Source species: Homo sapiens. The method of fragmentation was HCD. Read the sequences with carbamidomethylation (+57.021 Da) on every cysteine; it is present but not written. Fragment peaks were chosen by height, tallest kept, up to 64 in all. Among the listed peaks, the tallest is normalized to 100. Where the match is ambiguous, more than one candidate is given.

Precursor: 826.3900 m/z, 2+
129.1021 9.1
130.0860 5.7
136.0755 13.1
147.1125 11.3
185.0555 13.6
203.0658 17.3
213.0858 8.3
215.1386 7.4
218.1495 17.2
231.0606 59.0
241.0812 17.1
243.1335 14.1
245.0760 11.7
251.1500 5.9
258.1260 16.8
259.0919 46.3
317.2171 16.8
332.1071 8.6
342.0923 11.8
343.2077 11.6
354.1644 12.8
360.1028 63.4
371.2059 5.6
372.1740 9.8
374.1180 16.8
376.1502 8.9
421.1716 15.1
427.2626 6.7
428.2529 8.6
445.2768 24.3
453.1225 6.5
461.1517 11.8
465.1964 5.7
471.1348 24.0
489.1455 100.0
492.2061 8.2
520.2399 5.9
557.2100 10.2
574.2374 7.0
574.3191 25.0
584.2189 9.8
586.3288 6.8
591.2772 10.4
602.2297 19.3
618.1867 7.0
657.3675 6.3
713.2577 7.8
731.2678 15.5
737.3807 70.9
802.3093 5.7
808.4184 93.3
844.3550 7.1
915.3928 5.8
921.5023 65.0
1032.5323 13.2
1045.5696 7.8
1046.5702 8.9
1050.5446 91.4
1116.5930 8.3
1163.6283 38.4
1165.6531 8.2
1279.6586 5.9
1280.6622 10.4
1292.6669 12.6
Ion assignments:
147.1125: y1 +K
218.1495: y2 +A
317.2171: y3 +V
445.2768: y4 +Q
574.3191: y5 +E
737.3807: y6 +Y
808.4184: y7 +A
921.5023: y8 +L
1050.5446: y9 +E
1163.6283: y10 +I
1292.6669: y11 +E
231.0606: b2 +DD
360.1028: b3 +E
489.1455: b4 +E
602.2297: b5 +I
731.2678: b6 +E
844.3550: b7 +L
915.3928: b8 +A
129.1021: y1-H2O
130.0860: y1-NH3
427.2626: y4-H2O
428.2529: y4-NH3
1032.5323: y9-H2O
342.0923: b3-H2O
471.1348: b4-H2O
584.2189: b5-H2O
713.2577: b6-H2O
203.0658: a2
332.1071: a3
461.1517: a4
574.2374: a5
215.1386: int EI-CO
241.0812: int EE-H2O
243.1335: int EI
245.0760: int DE
259.0919: int EE
354.1644: int EEI-H2O
372.1740: int EEI
374.1180: int DEE
421.1716: int YEQ
492.2061: int AYEQ
520.2399: int YEQV
136.0755: Imm-Y
Proposed peptides:
- DDEEIELAYEQVAK: near certain
Elemental formula: C71H110N16O29; Monoisotopic mass: 1650.7625 Da; Protein match: Chloride intracellular channel protein 1 (CLIC1, O00299); Residues: 225-238; Taxon: Homo sapiens